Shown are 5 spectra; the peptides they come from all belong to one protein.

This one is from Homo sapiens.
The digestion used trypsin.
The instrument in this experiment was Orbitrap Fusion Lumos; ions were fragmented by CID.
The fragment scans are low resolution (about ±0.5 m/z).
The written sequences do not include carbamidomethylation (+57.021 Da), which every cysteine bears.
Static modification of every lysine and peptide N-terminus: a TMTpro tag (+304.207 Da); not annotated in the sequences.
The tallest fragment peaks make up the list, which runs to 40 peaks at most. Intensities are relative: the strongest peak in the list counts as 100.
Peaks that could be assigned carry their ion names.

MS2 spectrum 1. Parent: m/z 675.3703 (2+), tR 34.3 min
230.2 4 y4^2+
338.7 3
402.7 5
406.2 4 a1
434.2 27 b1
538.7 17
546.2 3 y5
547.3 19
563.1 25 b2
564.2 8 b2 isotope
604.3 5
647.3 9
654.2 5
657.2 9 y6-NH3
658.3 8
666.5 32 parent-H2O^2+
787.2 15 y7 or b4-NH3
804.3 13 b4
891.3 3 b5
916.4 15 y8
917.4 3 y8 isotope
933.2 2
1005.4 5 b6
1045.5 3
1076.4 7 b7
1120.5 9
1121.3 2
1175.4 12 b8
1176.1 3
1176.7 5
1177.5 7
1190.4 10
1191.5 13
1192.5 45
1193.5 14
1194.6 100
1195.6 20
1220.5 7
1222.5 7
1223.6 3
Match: EEIQSNAVR, very high

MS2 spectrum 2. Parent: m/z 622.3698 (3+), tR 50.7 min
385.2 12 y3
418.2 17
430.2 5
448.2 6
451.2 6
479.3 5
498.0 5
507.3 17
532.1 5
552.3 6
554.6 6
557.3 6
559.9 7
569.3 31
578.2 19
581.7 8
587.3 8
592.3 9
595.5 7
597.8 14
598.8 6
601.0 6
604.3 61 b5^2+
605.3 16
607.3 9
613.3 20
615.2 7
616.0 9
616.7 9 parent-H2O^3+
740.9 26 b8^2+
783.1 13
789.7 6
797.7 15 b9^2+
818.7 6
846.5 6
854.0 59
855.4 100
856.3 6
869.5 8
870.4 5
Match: KEELVSGELPR, high

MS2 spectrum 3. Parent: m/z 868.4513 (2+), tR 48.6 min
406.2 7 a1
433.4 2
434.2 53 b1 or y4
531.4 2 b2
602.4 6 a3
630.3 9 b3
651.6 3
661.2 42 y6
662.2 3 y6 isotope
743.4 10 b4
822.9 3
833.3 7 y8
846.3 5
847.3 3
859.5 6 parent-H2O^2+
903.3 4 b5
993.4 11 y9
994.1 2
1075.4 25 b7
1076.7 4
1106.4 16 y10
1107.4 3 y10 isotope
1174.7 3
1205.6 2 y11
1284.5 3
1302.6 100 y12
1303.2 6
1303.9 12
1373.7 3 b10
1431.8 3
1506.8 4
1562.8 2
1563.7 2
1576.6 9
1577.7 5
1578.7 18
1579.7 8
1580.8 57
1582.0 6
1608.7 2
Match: EPVLCGDVQATSR, very high

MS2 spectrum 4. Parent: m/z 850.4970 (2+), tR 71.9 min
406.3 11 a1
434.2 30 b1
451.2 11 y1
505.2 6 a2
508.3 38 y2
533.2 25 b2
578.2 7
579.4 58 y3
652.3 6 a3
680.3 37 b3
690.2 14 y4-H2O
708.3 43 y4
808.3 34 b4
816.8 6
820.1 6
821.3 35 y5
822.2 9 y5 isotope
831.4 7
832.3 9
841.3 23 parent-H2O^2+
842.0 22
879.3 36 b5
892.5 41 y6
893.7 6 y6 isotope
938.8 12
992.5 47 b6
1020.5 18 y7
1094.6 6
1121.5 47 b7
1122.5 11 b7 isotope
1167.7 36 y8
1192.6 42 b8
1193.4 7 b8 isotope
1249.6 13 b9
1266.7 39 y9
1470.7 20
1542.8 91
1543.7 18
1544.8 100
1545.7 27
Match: EVFQALEAGK, very high

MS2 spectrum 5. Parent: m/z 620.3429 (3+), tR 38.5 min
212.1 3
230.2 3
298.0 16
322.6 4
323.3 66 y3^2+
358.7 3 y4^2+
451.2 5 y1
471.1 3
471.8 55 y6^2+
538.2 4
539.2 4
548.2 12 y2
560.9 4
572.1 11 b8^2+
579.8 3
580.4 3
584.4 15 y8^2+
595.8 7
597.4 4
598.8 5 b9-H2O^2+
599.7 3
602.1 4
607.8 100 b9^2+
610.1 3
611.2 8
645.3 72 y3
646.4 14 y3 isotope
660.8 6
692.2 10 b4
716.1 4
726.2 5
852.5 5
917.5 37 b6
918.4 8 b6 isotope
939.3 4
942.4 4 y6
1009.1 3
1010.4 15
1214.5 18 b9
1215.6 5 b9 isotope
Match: SQGDPQPEAPPK, very high

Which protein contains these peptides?
Xin actin-binding repeat-containing protein 1 (XIRP1, Q702N8).